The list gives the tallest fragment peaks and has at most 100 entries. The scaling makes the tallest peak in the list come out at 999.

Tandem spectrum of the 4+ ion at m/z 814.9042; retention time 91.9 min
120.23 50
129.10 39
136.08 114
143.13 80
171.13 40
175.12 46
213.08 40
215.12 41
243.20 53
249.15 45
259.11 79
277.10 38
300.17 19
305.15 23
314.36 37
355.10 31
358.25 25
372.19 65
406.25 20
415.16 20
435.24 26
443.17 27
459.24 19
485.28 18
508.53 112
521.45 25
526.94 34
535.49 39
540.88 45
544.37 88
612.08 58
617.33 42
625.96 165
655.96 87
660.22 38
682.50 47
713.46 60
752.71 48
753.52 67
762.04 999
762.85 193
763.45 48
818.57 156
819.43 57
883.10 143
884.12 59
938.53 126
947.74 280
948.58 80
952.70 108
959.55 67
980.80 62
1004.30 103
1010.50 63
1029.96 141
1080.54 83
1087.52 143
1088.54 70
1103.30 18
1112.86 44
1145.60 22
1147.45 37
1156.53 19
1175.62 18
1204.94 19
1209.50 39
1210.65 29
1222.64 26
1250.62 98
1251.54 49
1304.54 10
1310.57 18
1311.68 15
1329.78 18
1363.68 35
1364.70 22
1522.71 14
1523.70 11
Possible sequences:
* GLFEQRVEQYLEELPDTEQSGMNKFLR, probability 99%
PTMs: none | Molecular formula: C143H222N38O47S | Error: +0.2 ppm | Intensity explained: 64% | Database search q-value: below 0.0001 | Protein's organism: Mus musculus | Stretches of unproven order: G1-L2, F3-E8, P15-D16, S20-K24, F25-L26
Labelled peaks: 175.12 -> y1; 435.24 -> y3; 952.70 -> y8; 1080.54 -> y9; 540.88 -> y9 2+; 1209.50 -> y10; 655.96 -> y11 2+; 1522.71 -> y13; 762.04 -> y13 2+; 508.53 -> y13 3+; 818.57 -> y14 2+; 883.10 -> y15 2+; 947.74 -> y16 2+; 1004.30 -> y17 2+; 171.13 -> b2; 959.55 -> b8; 1087.52 -> b9; 544.37 -> b9 2+; 1250.62 -> b10; 625.96 -> b10 2+; 1363.68 -> b11; 682.50 -> b11 2+; 938.53 -> y16-H2O 2+; 143.13 -> a2; 1222.64 -> a10; 120.23 -> F immonium; 136.08 -> Y immonium; 1088.54 -> b9 iso1; 1210.65 -> y10 iso1; 1251.54 -> b10 iso1; 1364.70 -> b11 iso1; 1523.70 -> y13 iso1

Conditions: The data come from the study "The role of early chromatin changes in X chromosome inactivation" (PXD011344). Sample origin: Mus musculus. The sample: strain: TX1072 female embryonic stem cell line or derived clone; material: embryonic stem cell nuclear extract; extract: anti-FLAG immunoprecipitation, on-bead digest. Digestion was done with trypsin. The peptide ions were fragmented by HCD; the mass spectrometer was Orbitrap Fusion. Low-resolution MS/MS; allow 0.5 m/z on fragment masses.